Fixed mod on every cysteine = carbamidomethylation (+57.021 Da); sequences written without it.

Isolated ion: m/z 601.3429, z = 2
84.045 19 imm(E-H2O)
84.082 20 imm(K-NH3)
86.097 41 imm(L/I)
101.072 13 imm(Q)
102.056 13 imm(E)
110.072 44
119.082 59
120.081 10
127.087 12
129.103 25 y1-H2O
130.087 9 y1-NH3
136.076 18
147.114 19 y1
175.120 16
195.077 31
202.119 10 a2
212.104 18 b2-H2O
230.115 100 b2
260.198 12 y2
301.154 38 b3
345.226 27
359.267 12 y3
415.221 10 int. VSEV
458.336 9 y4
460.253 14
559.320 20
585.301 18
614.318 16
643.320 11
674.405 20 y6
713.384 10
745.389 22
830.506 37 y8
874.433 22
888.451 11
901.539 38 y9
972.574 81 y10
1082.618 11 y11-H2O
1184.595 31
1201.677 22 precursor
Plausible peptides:
* TQAAGVSEVVIK: high
Mods: none
Chemical formula: C52H92N14O18
Calculated mass: 1200.6714 Da
Precursor error: -0.1 ppm
Backbone bonds with an ion: 8 of 11
Neutral mass: 1200.671 Da
Residues the ladder does not order: T1-Q2, G5-V6, S7-E8

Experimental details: organism=Enterobacter cloacae. enzyme=trypsin. Recorded on Q Exactive Plus. These are deconvoluted peaks, so an ion of higher charge, the precursor included, can appear at its 1+ m/z.